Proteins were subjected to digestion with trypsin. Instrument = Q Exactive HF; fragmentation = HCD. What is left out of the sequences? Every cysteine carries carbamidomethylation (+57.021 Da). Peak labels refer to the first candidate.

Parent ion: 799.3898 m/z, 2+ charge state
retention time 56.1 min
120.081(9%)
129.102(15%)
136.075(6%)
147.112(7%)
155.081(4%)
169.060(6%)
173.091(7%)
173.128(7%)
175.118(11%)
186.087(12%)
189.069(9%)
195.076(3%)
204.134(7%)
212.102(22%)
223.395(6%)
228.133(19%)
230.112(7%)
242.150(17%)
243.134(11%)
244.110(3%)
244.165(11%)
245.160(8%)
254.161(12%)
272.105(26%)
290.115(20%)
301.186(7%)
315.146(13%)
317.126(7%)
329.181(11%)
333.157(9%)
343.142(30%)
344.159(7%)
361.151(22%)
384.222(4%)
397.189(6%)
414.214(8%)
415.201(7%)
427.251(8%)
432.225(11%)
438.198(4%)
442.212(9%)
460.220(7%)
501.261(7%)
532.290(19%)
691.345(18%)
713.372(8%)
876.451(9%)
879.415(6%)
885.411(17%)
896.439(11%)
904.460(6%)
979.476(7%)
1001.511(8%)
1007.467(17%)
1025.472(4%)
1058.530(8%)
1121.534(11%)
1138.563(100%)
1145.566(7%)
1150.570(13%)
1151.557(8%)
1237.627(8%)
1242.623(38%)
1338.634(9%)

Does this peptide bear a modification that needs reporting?
Negative.

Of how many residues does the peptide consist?
15 amino acid residues.

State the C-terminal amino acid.
Leucine or isoleucine (L/I)

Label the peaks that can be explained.
y8 (885.411), y10 (1138.563), y11 (1237.627), b2 (189.069), b3 (290.115), b4 (361.151), b5 (460.220), b7 (713.372), b11 (1150.570), b13 (1338.634), y2-H2O (242.150), y2-NH3 (243.134), y10-NH3 (1121.534), b3-H2O (272.105), b4-H2O (343.142), b5-H2O (442.212), a4 (333.157), a5 (432.225), GTA-H2O internal (212.102), GTA internal (230.112), MGQ internal (317.126), GTAV internal (329.181), PPQD internal (438.198), PRPPQD internal (691.345)

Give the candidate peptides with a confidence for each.
MGTAVPRPPQDMGQL
ID confidence: 99%
Also possible: none close

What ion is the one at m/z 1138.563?
That's y10 at m/z 1138.563, in other words the last 10 residues (PRPPQDMGQL), charge 1+.

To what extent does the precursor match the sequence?
By calculation the m/z is 799.3949, which means an error of -6.4 ppm.

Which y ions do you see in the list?
y8, y10 and y11.